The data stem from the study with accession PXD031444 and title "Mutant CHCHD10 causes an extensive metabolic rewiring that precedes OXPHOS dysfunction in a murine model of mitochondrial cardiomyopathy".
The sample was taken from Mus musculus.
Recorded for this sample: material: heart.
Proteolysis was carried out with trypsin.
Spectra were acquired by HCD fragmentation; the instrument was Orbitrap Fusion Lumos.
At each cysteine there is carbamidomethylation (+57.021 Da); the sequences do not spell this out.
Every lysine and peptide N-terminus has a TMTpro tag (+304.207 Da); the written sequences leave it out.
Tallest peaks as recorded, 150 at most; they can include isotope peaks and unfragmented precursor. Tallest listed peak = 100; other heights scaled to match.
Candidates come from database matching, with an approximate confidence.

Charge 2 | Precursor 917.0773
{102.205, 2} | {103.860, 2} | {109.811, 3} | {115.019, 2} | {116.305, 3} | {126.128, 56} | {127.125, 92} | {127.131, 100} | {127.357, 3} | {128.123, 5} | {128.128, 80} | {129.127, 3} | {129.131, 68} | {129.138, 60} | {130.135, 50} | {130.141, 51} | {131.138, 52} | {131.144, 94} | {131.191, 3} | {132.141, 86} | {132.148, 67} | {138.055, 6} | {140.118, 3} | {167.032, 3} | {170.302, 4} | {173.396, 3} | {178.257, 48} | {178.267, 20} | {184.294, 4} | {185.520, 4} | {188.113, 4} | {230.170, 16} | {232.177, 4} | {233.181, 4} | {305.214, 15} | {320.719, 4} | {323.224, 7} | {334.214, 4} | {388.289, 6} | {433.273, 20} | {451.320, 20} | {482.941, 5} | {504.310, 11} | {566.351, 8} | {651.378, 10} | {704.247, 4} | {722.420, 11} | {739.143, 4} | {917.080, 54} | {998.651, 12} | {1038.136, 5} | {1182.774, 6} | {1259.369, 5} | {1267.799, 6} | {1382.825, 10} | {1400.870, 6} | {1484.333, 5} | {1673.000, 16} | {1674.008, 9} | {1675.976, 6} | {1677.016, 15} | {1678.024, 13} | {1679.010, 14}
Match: QAFALKDK [0.99]
Mods: only the fixed ones
Elemental formula: C66[13C]21H144N14[15N]6O21
Bond coverage: 7 of 7
Species: Mus musculus
Residues whose order the peaks leave open: none
Fragment ions: reporter 127.131, reporter 131.144, reporter 127.125, reporter 132.141, reporter 128.128, reporter 129.131, reporter 132.148, reporter 129.138, reporter 126.128, parent^2+ 917.080, reporter 131.138, reporter 130.141, reporter 130.135, b1 433.273, y1 451.320, intact tag 305.214, y3 998.651, b2 504.310, b4 722.420, b7 1382.825, b3 651.378, y2 566.351, y5 1182.774, y7 1400.870, b6 1267.799, reporter 128.123, reporter 129.127